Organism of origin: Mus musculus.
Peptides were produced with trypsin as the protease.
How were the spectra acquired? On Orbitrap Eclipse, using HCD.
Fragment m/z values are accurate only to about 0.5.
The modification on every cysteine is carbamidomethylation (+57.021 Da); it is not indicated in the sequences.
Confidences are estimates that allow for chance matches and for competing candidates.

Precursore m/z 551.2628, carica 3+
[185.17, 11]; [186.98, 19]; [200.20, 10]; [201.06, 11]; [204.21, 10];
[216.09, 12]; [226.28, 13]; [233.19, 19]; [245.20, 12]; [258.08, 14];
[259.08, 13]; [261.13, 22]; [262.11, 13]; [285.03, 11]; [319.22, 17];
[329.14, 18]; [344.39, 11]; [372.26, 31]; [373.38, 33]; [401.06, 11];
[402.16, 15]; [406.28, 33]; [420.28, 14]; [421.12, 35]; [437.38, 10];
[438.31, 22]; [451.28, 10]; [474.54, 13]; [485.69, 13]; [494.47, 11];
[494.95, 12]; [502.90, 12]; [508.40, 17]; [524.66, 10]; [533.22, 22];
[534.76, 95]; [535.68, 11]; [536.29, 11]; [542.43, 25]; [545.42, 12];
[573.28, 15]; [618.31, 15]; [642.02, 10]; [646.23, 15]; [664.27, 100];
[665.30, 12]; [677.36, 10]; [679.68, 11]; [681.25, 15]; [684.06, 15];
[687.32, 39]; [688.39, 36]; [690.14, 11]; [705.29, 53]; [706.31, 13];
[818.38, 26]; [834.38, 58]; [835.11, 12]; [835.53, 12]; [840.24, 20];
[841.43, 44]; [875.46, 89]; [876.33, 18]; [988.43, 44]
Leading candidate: RMEGSGSLGLEESGSR
ID confidence: 0.99
Modifications: none
Chemical formula: C64H110N22O27S
Monoisotopic mass: 1650.7631 Da
Intensity explained: 42%
Bonds covered: 7 of 15
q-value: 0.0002
Taxon: Mus musculus
Stretches of unproven order: R1-S7, S15-R16
Assigned peaks: 664.27 -> y6, 875.46 -> b9, 834.38 -> y8, 705.29 -> b7, 988.43 -> b10, 406.28 -> y4, 818.38 -> b8, 438.31 -> b9^2, 533.22 -> a5, 876.33 -> b9 isotope, 319.22 -> y3, 646.23 -> y6-18, 618.31 -> b6 or y13^2, 262.11 -> y2, 474.54 -> y9^2, 706.31 -> b7 isotope, 494.95 -> b10^2, 665.30 -> y6 isotope, 545.42 -> prec-18^3